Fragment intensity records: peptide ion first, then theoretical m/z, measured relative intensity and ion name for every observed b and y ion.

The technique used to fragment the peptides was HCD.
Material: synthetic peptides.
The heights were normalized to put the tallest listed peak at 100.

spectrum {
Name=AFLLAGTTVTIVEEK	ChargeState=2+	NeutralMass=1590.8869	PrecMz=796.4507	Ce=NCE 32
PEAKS
147.1128 / 8 <y1+>
219.1128 / 100 <b2+>
276.1554 / 9 <y2+>
332.1969 / 97 <b3+>
405.1980 / 13 <y3+>
445.2809 / 15 <b4+>
504.2664 / 31 <y4+>
516.3181 / 5 <b5+>
573.3395 / 7 <b6+>
617.3505 / 11 <y5+>
718.3981 / 26 <y6+>
817.4666 / 16 <y7+>
918.5142 / 20 <y8+>
1019.5619 / 15 <y9+>
1076.5834 / 74 <y10+>
1147.6205 / 80 <y11+>
1260.7046 / 34 <y12+>
}

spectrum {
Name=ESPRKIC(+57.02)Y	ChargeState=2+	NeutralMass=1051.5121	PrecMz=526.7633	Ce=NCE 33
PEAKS
182.0812 / 94 <y1+>
217.0819 / 19 <b2+>
342.1118 / 100 <y2+>
418.7260 / 94 <y6++>
436.2263 / 81 <b7++>
462.2420 / 69 <y7++>
598.3307 / 44 <b5+>
711.4148 / 69 <b6+>
836.4447 / 81 <y6+>
871.4454 / 19 <b7+>
923.4767 / 19 <y7+>
}

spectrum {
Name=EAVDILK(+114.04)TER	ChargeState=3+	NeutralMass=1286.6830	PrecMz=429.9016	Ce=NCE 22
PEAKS
175.1190 / 7 <y1+>
201.0870 / 5 <b2+>
203.1082 / 3 <y3++>
304.1616 / 13 <y2+>
324.1772 / 100 <y4++>
380.7192 / 85 <y5++>
405.2092 / 89 <y3+>
415.1823 / 4 <b4+>
437.2613 / 26 <y6++>
494.7747 / 49 <y7++>
528.2664 / 5 <b5+>
544.3090 / 22 <y8++>
579.8275 / 3 <y9++>
641.3505 / 1 <b6+>
647.3471 / 30 <y4+>
760.4312 / 18 <y5+>
873.5153 / 2 <y6+>
988.5422 / 2 <y7+>
}

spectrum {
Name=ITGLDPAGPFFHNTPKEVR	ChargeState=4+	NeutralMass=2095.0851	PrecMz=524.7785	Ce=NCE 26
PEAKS
175.1190 / 7 <y1+>
215.1390 / 25 <b2+>
272.1605 / 8 <b3+>
274.1874 / 7 <y2+>
385.2445 / 5 <b4+>
457.9105 / 18 <y11+++>
476.9176 / 17 <y12+++>
490.7672 / 7 <y8++>
500.2715 / 12 <b5+>
500.5966 / 3 <y13+++>
532.9476 / 100 <y14+++>
564.3015 / 8 <y9++>
565.2947 / 2 <b16+++>
571.2899 / 40 <y15+++>
597.3243 / 3 <b6+>
608.9846 / 2 <y16+++>
627.9917 / 20 <y17+++>
628.3777 / 2 <y5+>
637.8356 / 7 <y10++>
661.6743 / 23 <y18+++>
668.3614 / 2 <b7+>
686.3621 / 28 <y11++>
714.8727 / 44 <y12++>
725.3828 / 3 <b8+>
729.4254 / 3 <y6+>
750.3913 / 17 <y13++>
798.9177 / 83 <y14++>
843.4683 / 2 <y7+>
856.4312 / 27 <y15++>
}

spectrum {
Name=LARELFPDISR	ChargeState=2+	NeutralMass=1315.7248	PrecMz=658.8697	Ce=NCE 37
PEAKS
175.1190 / 45 <y1+>
185.1284 / 9 <b2+>
262.1510 / 8 <y2+>
341.2296 / 14 <b3+>
375.2350 / 100 <y3+>
470.2722 / 8 <b4+>
471.7558 / 2 <b8++>
490.2620 / 4 <y4+>
566.8091 / 5 <y9++>
583.3562 / 10 <b5+>
587.3148 / 32 <y5+>
602.3276 / 5 <y10++>
730.4246 / 30 <b6+>
734.3832 / 23 <y6+>
827.4774 / 1 <b7+>
847.4672 / 19 <y7+>
942.5043 / 92 <b8+>
976.5098 / 20 <y8+>
1055.5884 / 5 <b9+>
1142.6205 / 4 <b10+>
}

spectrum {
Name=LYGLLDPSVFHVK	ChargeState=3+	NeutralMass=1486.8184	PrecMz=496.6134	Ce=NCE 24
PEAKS
147.1128 / 5 <y1+>
246.1812 / 5 <y2+>
277.1547 / 32 <b2+>
315.1921 / 2 <y5++>
334.1761 / 28 <b3+>
383.2401 / 6 <y3+>
407.2345 / 100 <y7++>
447.2602 / 9 <b4+>
464.7480 / 16 <y8++>
521.2900 / 17 <y9++>
530.3085 / 18 <y4+>
560.3442 / 3 <b5+>
577.8320 / 5 <y10++>
606.3428 / 50 <y11++>
629.3770 / 10 <y5+>
675.3712 / 7 <b6+>
687.8745 / 18 <y12++>
716.4090 / 10 <y6+>
813.4617 / 59 <y7+>
859.4560 / 1 <b8+>
928.4887 / 22 <y8+>
1041.5728 / 8 <y9+>
}

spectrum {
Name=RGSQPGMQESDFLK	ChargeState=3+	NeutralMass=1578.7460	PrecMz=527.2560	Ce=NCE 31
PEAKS
147.1128 / 11 <y1+>
215.1139 / 5 <b4++>
260.1969 / 9 <y2+>
263.6403 / 16 <b5++>
292.1510 / 26 <b6++>
301.1619 / 3 <b3+>
357.6712 / 4 <b7++>
407.2653 / 11 <y3+>
421.7005 / 1 <b8++>
429.2205 / 100 <b4+>
433.7163 / 2 <y7++>
486.2218 / 2 <b9++>
499.2366 / 2 <y8++>
522.2922 / 8 <y4+>
576.2737 / 16 <y10++>
583.2947 / 99 <b6+>
609.3243 / 28 <y5+>
714.3351 / 27 <b7+>
738.3668 / 36 <y6+>
842.3937 / 4 <b8+>
866.4254 / 30 <y7+>
997.4659 / 13 <y8+>
1054.4874 / 7 <y9+>
1151.5402 / 2 <y10+>
1173.4954 / 1 <b11+>
}

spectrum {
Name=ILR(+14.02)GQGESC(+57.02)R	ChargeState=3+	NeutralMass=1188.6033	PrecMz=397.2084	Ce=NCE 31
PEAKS
175.1190 / 7 <y1+>
211.5945 / 1 <y3++>
227.1754 / 1 <b2+>
335.1496 / 4 <y2+>
422.1816 / 24 <y3+>
454.3136 / 1 <b4+>
482.2249 / 25 <y8++>
538.7669 / 100 <y9++>
551.2242 / 4 <y4+>
582.3722 / 2 <b5+>
608.2457 / 11 <y5+>
639.3937 / 4 <b6+>
793.3257 / 5 <y7+>
}

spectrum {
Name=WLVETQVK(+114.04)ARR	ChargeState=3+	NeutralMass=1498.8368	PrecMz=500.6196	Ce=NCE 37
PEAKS
175.1190 / 16 <y1+>
300.1707 / 6 <b2+>
436.2647 / 3 <y6++>
486.7885 / 25 <y7++>
551.3098 / 31 <y8++>
600.8440 / 100 <y9++>
644.3951 / 2 <y4+>
657.3860 / 74 <y10++>
972.5698 / 1 <y7+>
}